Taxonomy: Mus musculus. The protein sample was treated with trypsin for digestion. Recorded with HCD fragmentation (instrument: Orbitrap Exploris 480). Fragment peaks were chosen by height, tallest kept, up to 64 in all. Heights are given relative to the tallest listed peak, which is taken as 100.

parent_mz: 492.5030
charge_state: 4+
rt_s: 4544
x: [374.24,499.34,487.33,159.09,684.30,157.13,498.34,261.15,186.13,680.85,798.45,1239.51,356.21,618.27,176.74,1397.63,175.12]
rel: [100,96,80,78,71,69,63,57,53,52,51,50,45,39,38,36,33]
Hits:
1. KYEEMREEASNILLNK [0.90]
Modified residues: none; Formula: C84H139N23O29S; Calculated mass: 1965.9830 Da; Precursor error: -0.0 ppm; Bond coverage: 4 of 15; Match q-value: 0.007; Source protein: Unconventional myosin-If (Myo1f, P70248); Taxon: Mus musculus; Stretches of unproven order: K1-N11, N15-K16
Peak labels:
- y2, 261.15
- y3, 374.24
- y4, 487.33
- b10-18^2+, 618.27
- b11^2+, 684.30